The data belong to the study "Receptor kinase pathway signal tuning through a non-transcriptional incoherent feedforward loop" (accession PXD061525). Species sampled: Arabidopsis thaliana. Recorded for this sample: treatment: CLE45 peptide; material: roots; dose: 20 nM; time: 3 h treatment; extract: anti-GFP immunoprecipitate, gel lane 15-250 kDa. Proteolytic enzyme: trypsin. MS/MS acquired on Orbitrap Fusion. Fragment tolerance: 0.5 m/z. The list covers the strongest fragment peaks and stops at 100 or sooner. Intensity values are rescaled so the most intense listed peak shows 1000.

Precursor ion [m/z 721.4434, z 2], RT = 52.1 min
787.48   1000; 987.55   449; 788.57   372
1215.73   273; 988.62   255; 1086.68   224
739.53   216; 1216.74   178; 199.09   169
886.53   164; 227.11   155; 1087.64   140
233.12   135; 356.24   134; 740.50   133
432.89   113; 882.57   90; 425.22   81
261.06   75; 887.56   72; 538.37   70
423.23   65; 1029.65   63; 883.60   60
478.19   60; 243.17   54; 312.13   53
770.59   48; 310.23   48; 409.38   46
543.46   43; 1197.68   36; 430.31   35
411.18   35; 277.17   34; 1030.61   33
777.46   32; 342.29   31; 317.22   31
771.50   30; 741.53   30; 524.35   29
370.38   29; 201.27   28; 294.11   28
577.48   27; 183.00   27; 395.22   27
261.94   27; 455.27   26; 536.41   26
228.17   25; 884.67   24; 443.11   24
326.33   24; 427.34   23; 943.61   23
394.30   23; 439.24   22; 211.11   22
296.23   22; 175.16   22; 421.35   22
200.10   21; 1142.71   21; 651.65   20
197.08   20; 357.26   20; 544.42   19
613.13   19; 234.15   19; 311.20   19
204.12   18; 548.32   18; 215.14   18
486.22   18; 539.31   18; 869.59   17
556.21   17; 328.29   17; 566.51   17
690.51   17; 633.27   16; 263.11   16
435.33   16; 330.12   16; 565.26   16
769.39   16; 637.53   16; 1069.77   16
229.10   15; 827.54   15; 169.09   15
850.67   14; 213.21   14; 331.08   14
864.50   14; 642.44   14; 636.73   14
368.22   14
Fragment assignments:
175.16 → y1
199.09 → a2
227.11 → b2
356.24 → b3
357.26 → b3 isotope
394.30 → y7 2+
421.35 → y3
427.34 → a4
455.27 → b4
478.19 → y4
538.37 → b5-H2O
539.31 → b5-H2O isotope
577.48 → y5
787.48 → y7
788.57 → y7 isotope
886.53 → y8
887.56 → y8 isotope
987.55 → y9
988.62 → y9 isotope
1086.68 → y10
1087.64 → y10 isotope
1197.68 → y11-H2O
1215.73 → y11
1216.74 → y11 isotope
Leading candidate: ILEVTVPLVGFVR
Probability correct: 99%
Molecular formula: C69H116N16O17; Share of listed intensity explained: 60%; Cleavages seen: 9 of 12; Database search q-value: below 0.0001; Measured neutral mass: 1440.872 Da